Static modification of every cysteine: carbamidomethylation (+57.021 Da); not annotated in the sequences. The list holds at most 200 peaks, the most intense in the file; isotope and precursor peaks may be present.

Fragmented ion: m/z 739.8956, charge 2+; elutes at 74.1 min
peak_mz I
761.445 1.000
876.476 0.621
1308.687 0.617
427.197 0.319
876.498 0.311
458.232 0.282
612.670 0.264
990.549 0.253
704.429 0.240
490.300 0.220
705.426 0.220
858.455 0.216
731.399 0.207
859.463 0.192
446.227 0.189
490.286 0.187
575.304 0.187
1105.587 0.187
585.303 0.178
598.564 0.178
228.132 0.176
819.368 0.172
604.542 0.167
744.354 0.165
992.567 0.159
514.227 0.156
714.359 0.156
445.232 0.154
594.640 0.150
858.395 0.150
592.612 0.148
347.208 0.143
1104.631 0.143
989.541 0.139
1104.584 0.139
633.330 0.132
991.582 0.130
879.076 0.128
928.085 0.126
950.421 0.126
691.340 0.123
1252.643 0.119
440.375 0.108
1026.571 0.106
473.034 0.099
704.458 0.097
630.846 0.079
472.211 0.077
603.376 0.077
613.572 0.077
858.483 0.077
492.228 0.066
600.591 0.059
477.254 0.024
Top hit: VAGFDLDGTLITTR (99%)
Modifications: none
Molecular formula: C65H107N17O22
Monoisotopic mass: 1477.7777 Da
Cleavages seen: 9 of 13
Protein: Polynucleotide kinase 3'-phosphatase (PNKP, A0AAA9TS03)
Location: 154-167
Neutral mass: 1477.777 Da
Fragment matches:
228.13	b3
472.21	b5-18
490.30	y4
585.30	b6-18
603.38	y5
704.43	y6
761.45	y7
858.40	b9-18
858.46	y8-18
859.46	y8-18 M+1
876.48	y8
989.54	y9
1104.58	y10
1105.59	y10 M+1
1308.69	y12

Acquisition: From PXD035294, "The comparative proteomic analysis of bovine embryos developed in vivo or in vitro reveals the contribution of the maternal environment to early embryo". The sample is from Bos taurus. Proteolysis was carried out with trypsin. Spectrometer: timsTOF.